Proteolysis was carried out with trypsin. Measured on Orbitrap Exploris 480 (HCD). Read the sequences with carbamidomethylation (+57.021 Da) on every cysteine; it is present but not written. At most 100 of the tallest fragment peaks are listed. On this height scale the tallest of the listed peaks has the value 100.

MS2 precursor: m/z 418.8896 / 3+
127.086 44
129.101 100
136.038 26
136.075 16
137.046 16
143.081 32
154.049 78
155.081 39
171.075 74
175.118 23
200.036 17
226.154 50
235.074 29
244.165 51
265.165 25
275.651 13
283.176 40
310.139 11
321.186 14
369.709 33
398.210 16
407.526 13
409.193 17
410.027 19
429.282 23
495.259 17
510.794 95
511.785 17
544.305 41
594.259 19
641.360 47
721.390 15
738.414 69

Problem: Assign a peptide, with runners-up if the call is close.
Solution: SM[+15.9949]GPKPPN[+0.9840]GKPK [almost certain]

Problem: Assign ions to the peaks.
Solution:
  129.101 y1-H2O
  171.075 b2-CH4SO
  226.154 y2-H2O
  235.074 b2
  244.165 y2
  283.176 int(GPK)
  310.139 int(PPN[+0.9840])
  321.186 y6^2
  369.709 y7^2
  429.282 y4
  510.794 y10^2
  544.305 y5
  641.360 y6
  721.390 y7-NH3
  738.414 y7

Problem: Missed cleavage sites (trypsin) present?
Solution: Missed cleavages: none.